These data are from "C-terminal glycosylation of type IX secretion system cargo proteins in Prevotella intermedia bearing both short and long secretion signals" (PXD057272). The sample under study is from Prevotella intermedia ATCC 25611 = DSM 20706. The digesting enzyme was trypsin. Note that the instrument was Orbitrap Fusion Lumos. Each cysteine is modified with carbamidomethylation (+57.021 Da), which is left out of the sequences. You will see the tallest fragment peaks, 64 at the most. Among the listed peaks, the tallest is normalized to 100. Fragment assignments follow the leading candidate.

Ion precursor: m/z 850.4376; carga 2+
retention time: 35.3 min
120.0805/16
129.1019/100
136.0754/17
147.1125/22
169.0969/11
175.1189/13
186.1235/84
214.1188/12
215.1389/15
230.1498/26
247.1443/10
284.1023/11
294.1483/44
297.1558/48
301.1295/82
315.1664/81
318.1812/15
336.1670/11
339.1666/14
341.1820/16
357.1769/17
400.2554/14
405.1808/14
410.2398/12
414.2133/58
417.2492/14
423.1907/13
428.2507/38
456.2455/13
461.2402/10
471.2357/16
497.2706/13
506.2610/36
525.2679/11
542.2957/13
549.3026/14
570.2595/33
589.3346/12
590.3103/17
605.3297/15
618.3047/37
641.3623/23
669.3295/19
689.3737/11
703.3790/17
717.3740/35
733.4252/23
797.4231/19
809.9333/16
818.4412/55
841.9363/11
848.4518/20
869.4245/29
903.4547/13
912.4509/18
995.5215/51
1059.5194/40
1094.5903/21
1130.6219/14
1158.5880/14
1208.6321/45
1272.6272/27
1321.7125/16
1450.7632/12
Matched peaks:
* 147.1125 = y(1) +K
* 294.1483 = y(2) +M[Oxidation]
* 423.1907 = y(3) +E
* 570.2595 = y(4) +F
* 669.3295 = y(5) +V
* 797.4231 = y(6) +K
* 912.4509 = y(7) +D
* 1059.5194 = y(8) +F
* 1158.5880 = y(9) +V
* 1272.6272 = y(10) +N
* 186.1235 = b(2) +GK
* 315.1664 = b(3) +E
* 428.2507 = b(4) +I
* 542.2957 = b(5) +N
* 641.3623 = b(6) +V
* 903.4547 = b(8) +FD
* 1130.6219 = b(10) +KV
* 129.1019 = y(1)-H2O
* 230.1498 = y(2)-CH4SO
* 405.1808 = y(3)-H2O
* 506.2610 = y(4)-CH4SO
* 605.3297 = y(5)-CH4SO
* 733.4252 = y(6)-CH4SO
* 848.4518 = y(7)-CH4SO
* 995.5215 = y(8)-CH4SO
* 1094.5903 = y(9)-CH4SO
* 1208.6321 = y(10)-CH4SO
* 1321.7125 = y(11)-CH4SO
* 1450.7632 = y(12)-CH4SO
* 169.0969 = b(2)-NH3
* 297.1558 = b(3)-H2O
* 410.2398 = b(4)-H2O
* 525.2679 = b(5)-NH3
* 400.2554 = a(4)
* 818.4412 = parent-CH4SO^2
* 339.1666 = int(EIN-H2O)
* 357.1769 = int(EIN)
* 456.2455 = int(EINV)
* 120.0805 = immonium F
Candidate: GKEINVFDKVFEM[Oxidation]K
Est. probability: 0.99
PTMs: oxidation on M13; Chemical formula: C77H122N18O23S; Mass error: -2.6 ppm; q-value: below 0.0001; Measured neutral mass: 1698.861 Da